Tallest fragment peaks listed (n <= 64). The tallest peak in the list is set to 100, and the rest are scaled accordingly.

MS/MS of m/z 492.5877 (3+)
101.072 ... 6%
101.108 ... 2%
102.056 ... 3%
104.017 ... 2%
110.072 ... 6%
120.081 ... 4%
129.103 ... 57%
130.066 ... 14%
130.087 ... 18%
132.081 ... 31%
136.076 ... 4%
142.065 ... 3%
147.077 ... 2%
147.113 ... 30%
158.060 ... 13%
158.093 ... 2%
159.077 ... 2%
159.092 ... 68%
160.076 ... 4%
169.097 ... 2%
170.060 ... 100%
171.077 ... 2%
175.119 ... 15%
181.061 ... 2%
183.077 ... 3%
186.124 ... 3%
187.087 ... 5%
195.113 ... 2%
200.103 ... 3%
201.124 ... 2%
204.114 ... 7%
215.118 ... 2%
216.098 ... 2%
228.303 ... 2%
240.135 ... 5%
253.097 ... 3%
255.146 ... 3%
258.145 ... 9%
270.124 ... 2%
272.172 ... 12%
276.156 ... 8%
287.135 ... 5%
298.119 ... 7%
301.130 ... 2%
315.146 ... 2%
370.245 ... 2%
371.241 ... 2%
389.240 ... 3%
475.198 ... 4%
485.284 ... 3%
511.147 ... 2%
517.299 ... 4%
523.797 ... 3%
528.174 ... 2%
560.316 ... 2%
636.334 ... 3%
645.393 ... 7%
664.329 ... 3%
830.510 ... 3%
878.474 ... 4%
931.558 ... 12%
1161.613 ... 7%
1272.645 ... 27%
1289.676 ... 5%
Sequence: WQDDTGKKQLEK
Assignment confidence: 99%
Other possibilities: none
Modifications: none | Molecular formula: C64H102N18O22 | Monoisotopic mass: 1474.7416 Da | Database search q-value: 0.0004 | From protein: Large ribosomal subunit protein uL3 (Rpl3, P27659) | Location: 137-148 | Neutral mass: 1474.741 Da | Order taken from the database: G6-K7
Peak annotations: 147.113 (y1); 276.156 (y2); 389.240 (y3); 517.299 (y4); 645.393 (y5); 830.510 (y7); 931.558 (y8); 523.797 (y9^2+); 1161.613 (y10); 1289.676 (y11); 315.146 (b2); 129.103 (y1-H2O); 130.087 (y1-NH3); 258.145 (y2-H2O); 1272.645 (y11-NH3); 636.334 (y11-H2O^2+); 298.119 (b2-NH3); 528.174 (b4-NH3); 370.245 (KQL internal); 101.072 (Imm-Q); 101.108 (Imm-K); 102.056 (Imm-E); 159.092 (Imm-W)

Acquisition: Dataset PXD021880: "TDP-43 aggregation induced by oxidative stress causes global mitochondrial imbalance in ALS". Species of origin: Mus musculus. The protease used was trypsin. The spectra were recorded on Q Exactive HF. Peaks come from MaxQuant's processed lists, in which most multiply charged fragments are given as 1+.